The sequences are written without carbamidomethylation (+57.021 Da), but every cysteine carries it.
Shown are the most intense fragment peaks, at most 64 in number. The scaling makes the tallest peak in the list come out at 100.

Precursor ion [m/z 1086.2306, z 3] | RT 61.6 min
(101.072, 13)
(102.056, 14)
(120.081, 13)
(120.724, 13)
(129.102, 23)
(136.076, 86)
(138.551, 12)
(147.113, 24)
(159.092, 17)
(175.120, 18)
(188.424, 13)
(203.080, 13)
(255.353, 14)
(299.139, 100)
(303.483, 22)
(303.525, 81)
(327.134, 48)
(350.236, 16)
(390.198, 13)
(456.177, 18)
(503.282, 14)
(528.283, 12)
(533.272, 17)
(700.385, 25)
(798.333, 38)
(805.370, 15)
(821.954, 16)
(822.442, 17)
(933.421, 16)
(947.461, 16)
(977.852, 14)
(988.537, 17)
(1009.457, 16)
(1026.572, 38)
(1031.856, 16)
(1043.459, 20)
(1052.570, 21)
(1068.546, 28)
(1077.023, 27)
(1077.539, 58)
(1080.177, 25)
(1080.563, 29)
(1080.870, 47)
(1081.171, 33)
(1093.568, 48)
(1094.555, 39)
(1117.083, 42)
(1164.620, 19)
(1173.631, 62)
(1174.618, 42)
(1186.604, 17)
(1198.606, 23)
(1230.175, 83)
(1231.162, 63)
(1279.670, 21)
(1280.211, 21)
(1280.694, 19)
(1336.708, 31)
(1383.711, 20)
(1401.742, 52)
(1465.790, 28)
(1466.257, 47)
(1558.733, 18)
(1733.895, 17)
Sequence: YYEENVLLEQSFVKDPDKTIQTLLNEK
ID confidence: confident
Elemental formula: C147H230N34O49
Explained intensity: 36%
Neutral mass: 3255.670 Da
Assignments:
(101.072, 13) Imm-Q
(102.056, 14) Imm-E
(120.081, 13) Imm-F
(120.724, 13) unassigned
(129.102, 23) y1-H2O
(136.076, 86) Imm-Y
(138.551, 12) unassigned
(147.113, 24) y1
(159.092, 17) unassigned
(175.120, 18) unassigned
(188.424, 13) unassigned
(203.080, 13) unassigned
(255.353, 14) unassigned
(299.139, 100) a2
(303.483, 22) unassigned
(303.525, 81) unassigned
(327.134, 48) b2
(350.236, 16) unassigned
(390.198, 13) y3
(456.177, 18) b3
(503.282, 14) y4
(528.283, 12) unassigned
(533.272, 17) unassigned
(700.385, 25) unassigned
(798.333, 38) b6
(805.370, 15) unassigned
(821.954, 16) y14++
(822.442, 17) unassigned
(933.421, 16) unassigned
(947.461, 16) unassigned
(977.852, 14) unassigned
(988.537, 17) y17++
(1009.457, 16) unassigned
(1026.572, 38) unassigned
(1031.856, 16) unassigned
(1043.459, 20) unassigned
(1052.570, 21) y18++
(1068.546, 28) unassigned
(1077.023, 27) unassigned
(1077.539, 58) unassigned
(1080.177, 25) unassigned
(1080.563, 29) unassigned
(1080.870, 47) unassigned
(1081.171, 33) unassigned
(1093.568, 48) unassigned
(1094.555, 39) unassigned
(1117.083, 42) y19++
(1164.620, 19) y20-H2O++
(1173.631, 62) y20++
(1174.618, 42) unassigned
(1186.604, 17) unassigned
(1198.606, 23) unassigned
(1230.175, 83) y21++
(1231.162, 63) unassigned
(1279.670, 21) unassigned
(1280.211, 21) unassigned
(1280.694, 19) unassigned
(1336.708, 31) unassigned
(1383.711, 20) unassigned
(1401.742, 52) unassigned
(1465.790, 28) unassigned
(1466.257, 47) unassigned
(1558.733, 18) unassigned
(1733.895, 17) unassigned

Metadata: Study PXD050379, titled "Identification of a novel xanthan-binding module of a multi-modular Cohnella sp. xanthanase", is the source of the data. Sample species: Cohnella sp. Recorded for this sample: strain: 56 VKM B-36720; genome: JAZDQE000000000; material: culture supernatant (secretome); extract: in-gel tryptic digest. The sample was digested using trypsin. These are HCD spectra acquired on Q Exactive HF.